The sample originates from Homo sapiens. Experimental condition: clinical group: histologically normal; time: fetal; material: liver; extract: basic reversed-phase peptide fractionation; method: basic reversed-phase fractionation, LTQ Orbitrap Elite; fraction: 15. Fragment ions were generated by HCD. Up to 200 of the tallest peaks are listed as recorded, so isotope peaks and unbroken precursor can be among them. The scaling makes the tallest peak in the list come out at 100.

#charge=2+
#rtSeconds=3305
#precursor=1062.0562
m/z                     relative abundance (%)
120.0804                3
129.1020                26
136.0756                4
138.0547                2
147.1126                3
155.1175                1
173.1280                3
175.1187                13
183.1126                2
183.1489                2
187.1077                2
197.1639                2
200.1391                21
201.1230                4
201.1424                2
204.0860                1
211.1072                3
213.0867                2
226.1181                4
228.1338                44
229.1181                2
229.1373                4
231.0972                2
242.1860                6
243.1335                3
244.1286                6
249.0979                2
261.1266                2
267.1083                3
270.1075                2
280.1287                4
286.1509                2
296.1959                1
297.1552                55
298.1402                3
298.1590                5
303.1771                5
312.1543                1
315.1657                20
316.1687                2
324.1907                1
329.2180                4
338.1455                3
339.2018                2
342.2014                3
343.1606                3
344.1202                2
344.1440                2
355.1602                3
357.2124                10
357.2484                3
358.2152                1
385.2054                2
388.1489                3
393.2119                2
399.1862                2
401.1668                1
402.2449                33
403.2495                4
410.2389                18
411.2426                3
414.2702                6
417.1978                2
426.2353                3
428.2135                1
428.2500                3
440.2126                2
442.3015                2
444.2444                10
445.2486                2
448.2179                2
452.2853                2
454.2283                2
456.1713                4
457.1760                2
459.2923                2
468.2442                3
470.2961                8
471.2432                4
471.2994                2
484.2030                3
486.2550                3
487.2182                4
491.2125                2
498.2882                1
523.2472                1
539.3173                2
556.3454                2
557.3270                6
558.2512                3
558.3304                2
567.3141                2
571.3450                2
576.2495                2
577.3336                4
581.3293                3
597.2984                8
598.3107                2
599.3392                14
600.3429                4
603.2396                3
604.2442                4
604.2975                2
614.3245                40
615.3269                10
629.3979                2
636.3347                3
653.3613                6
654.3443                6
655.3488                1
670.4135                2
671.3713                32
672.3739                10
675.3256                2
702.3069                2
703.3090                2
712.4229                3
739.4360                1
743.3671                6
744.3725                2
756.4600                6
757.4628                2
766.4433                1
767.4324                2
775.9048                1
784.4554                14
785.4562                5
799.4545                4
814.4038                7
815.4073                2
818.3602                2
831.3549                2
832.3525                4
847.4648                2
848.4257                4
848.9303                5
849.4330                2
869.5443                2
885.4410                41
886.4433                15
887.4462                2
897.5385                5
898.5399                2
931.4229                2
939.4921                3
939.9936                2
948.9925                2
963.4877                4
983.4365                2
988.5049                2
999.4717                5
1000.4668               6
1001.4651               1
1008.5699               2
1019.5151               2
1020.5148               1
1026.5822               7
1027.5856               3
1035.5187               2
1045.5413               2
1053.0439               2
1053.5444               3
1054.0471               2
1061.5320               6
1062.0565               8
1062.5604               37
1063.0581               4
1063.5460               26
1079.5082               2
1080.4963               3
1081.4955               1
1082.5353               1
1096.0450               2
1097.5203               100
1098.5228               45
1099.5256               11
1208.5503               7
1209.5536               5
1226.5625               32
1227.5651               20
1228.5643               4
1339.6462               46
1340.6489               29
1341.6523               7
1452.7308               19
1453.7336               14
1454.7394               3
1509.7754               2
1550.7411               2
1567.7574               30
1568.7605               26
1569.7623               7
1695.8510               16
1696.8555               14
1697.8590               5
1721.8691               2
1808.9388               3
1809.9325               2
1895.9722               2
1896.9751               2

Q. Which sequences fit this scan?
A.
1. NLSIKDILEPDAAEPDVQR, 0.99

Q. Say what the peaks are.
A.
y10	1097.5203
b3-H2O	297.1552
y12	1339.6462
y10 isotope	1098.5228
b2	228.1338
y8	885.4410
y5	614.3245
y3	402.2449
y11	1226.5625
b6	671.3713
y14	1567.7574
y12 isotope	1340.6489
y14 isotope	1568.7605
a2	200.1391
b3	315.1657
y11 isotope	1227.5651
y13	1452.7308
b4-H2O	410.2389
y15	1695.8510
y8 isotope	886.4433
y13 isotope	1453.7336
y15 isotope	1696.8555
b7	784.4554
y1	175.1187
y10 2nd isotope	1099.5256
int(SIKD)	444.2444
y5 isotope	615.3269
int(IKD)	357.2124
b6 isotope	672.3739
y5-NH3	597.2984
p 2+	1062.0565
int(IKDI)	470.2961
b9	1026.5822
y14 2nd isotope	1569.7623
y12 2nd isotope	1341.6523
y11-H2O	1208.5503
y7	814.4038
int(IK)	242.1860
b6-H2O	653.3613
a7	756.4600
y6	743.3671
b6-NH3	654.3443
y9	1000.4668
int(KD)	244.1286
y15 2+ isotope	848.9303
b8	897.5385
b7 isotope	785.4562
b3-H2O isotope	298.1590
y11-H2O isotope	1209.5536
y15 2nd isotope	1697.8590
y2	303.1771
y15 2+	848.4257
int(LS)	201.1230
y3 isotope	403.2495
b2 isotope	229.1373
int(SIK)	329.2180
y11 2nd isotope	1228.5643
int(DILE)	471.2432
b4-H2O isotope	411.2426
b4	428.2500
int(PDAA)	355.1602
b2-NH3	211.1072
y13 2nd isotope	1454.7394
b3-NH3	298.1402
int(PDAAE)	484.2030
int(DIL)	342.2014
y10-NH3	1080.4963
b9 isotope	1027.5856
int(LS-CO)	173.1280
p-NH3 2+	1053.5444
int(LE)	243.1335
int(DVQ)	343.1606
y16	1808.9388
y8 2nd isotope	887.4462
int(LSIK)	442.3015
y14-NH3	1550.7411
y15 2+ 2nd isotope	849.4330
b5	556.3454
y17 isotope	1896.9751
int(PDVQ)	440.2126
y17	1895.9722
int(DI)	229.1181
p-NH3 2+ isotope	1054.0471
b3 isotope	316.1687
a7 isotope	757.4628
b8 isotope	898.5399
a8	869.5443
int(LS-H2O)	183.1126
b16	1721.8691
int(IKDI) isotope	471.2994
y16 isotope	1809.9325
y2-NH3	286.1509
int(PD)	213.0867
p-H2O 2+	1053.0439
y7 isotope	815.4073
y6 isotope	744.3725
b9-H2O	1008.5699
b7-NH3	767.4324
b5-NH3	539.3173
y10-H2O	1079.5082
int(SIKD) isotope	445.2486
b14	1509.7754
y9-NH3	983.4365
a2 isotope	201.1424
int(PDV)	312.1543
b7-H2O	766.4433
int(IKD) isotope	358.2152
b6-NH3 isotope	655.3488
y9 isotope	1001.4651
y10-NH3 isotope	1081.4955

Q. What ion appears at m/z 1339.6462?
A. What appears at m/z 1339.6462 is y12, namely the last 12 residues (LEPDAAEPDVQR), charge 1+.

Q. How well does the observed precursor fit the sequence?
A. Computed m/z 1062.0526, giving +3.4 ppm error.